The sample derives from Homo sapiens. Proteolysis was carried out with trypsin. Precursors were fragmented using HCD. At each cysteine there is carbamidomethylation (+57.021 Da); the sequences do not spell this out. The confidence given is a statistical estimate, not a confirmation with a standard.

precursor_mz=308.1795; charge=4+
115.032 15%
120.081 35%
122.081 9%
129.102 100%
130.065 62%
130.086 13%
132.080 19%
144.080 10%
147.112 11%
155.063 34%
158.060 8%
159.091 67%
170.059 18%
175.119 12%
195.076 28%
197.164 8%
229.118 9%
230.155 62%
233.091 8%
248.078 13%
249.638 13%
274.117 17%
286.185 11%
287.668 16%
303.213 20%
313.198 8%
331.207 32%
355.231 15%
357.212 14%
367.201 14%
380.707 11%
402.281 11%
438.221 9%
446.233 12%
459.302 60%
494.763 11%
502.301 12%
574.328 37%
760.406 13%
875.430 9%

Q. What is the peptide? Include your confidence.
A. LKLDWDGVRK
Confidence: 99%

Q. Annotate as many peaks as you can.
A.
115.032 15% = ?
120.081 35% = ?
122.081 9% = ?
129.102 100% = y1-H2O
130.065 62% = ?
130.086 13% = y1-NH3
132.080 19% = ?
144.080 10% = ?
147.112 11% = y1
155.063 34% = ?
158.060 8% = ?
159.091 67% = imm(W)
170.059 18% = ?
175.119 12% = ?
195.076 28% = ?
197.164 8% = ?
229.118 9% = int LD
230.155 62% = y4^2+
233.091 8% = ?
248.078 13% = ?
249.638 13% = ?
274.117 17% = ?
286.185 11% = y2-NH3
287.668 16% = y5^2+
303.213 20% = y2
313.198 8% = int GVR
331.207 32% = ?
355.231 15% = ?
357.212 14% = int KLD
367.201 14% = ?
380.707 11% = y6^2+
402.281 11% = y3
438.221 9% = y7^2+
446.233 12% = ?
459.302 60% = y4
494.763 11% = y8^2+
502.301 12% = ?
574.328 37% = y5
760.406 13% = y6
875.430 9% = y7

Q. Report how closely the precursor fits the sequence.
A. -3.2 ppm, based on a calculated m/z of 308.1805.

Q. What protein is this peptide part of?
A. Lysophosphatidylcholine acyltransferase 2 (LPCAT2, Q7L5N7), residues 353 to 362.

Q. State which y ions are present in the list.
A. y1, y2, y3, y4, y5, y6, y7 and y8.